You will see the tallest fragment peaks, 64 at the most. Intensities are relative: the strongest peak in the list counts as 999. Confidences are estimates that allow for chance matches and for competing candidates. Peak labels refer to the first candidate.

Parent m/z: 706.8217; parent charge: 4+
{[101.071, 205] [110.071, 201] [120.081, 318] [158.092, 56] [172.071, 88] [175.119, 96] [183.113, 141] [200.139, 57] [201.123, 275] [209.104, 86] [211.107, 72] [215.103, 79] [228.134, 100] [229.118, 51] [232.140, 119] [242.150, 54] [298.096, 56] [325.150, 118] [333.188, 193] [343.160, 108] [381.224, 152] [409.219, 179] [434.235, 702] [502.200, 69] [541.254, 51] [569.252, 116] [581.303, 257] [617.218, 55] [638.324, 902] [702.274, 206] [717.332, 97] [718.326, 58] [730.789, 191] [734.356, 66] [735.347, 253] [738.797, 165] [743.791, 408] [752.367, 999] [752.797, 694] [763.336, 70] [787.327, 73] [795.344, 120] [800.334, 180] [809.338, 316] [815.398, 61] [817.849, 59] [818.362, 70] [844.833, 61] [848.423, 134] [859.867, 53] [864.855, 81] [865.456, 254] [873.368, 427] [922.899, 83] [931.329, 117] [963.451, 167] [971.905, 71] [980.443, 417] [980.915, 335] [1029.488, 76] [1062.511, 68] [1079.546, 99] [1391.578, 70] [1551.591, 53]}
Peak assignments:
  175.12 y1 +R
  232.14 y2 +G
  333.19 y3 +T
  434.24 y4 +T
  581.30 y5 +F
  638.32 y6 +G
  752.37 y7 +N
  865.46 y8 +I
  1079.55 y10 +VD
  201.12 b2 +LS
  409.22 b4 +AH
  569.25 b5 +C[Carbamidomethyl]
  931.33 b8 +SC[Carbamidomethyl]D
  702.27 b12++
  752.80 b13++ +T
  502.20 b13+++
  809.34 b14++ +L
  873.37 b15++ +Q
  922.90 b16++ +V
  158.09 y1-NH3
  734.36 y7-H2O
  735.35 y7-NH3
  848.42 y8-NH3
  963.45 y9-NH3
  1062.51 y10-NH3
  183.11 b2-H2O
  743.79 b13-H2O++
  800.33 b14-H2O++
  864.86 b15-NH3++
  971.91 b17-NH3++
  381.22 a4
  541.25 a5
  172.07 int(NG)
  200.14 int(QV-CO)
  209.10 int(AH)
  215.10 int(VD)
  228.13 int(QV)
  229.12 int(DI)
  242.15 int(LQ)
  298.10 int(HC[Carbamidomethyl])
  343.16 int(QVD)
  101.07 imm. Q
  110.07 imm. H
  120.08 imm. F
Peptide: LSAHC[Carbamidomethyl]SC[Carbamidomethyl]DSRDNTLQVDINGFTTGR [very high]
Mods: carbamidomethylation on C5 and carbamidomethylation on C7; Monoisotopic mass: 2823.2664 Da; Matched intensity: 80%; Bonds covered: 17 of 24; Protein: Transforming growth factor beta-1 proprotein (TGFB1, P01137); Residues: 219-243; Taxon: Homo sapiens; Precursor neutral mass: 2823.258 Da; Residues the ladder does not order: L1-S2, A3-H4, S6-D8, S9-N12

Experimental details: This one is from Homo sapiens. Proteins were digested with trypsin. Note that fragmentation was by HCD.